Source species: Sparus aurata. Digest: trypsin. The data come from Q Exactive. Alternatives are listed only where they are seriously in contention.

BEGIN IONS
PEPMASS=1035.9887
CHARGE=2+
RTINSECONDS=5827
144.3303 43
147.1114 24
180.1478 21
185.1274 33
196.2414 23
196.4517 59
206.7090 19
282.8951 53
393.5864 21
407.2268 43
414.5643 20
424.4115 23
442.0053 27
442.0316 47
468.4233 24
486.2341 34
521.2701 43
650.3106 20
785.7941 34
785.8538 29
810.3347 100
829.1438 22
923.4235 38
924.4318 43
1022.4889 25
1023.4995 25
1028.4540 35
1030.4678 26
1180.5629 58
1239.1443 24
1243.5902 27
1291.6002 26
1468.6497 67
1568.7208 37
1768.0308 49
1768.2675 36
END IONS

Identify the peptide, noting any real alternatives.
ALMTSVC(+57.02)QSAVIC(+57.02)ENPYK - almost certain

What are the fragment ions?
147.11 (y1); 407.23 (y3); 521.27 (y4); 650.31 (y5); 810.33 (y6); 923.42 (y7); 1022.49 (y8); 1180.56 (y10); 1468.65 (y12); 185.13 (b2); 1291.60 (y11-NH3); 486.23 (b5-H2O); 924.43 (y7 isotope); 1023.50 (y8 isotope)

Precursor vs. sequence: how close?
Using the theoretical m/z of 1035.9865, one obtains an error of +2.1 ppm.

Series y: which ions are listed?
y1, y3, y4, y5, y6, y7, y8, y10 and y12.

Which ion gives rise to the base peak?
m/z 810.3347 is labelled y6, which refers to the last 6 residues (CENPYK), charge 1+.

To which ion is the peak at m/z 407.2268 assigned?
The ion at m/z 407.2268 is y3, corresponding to the last 3 residues (PYK), charge 1+.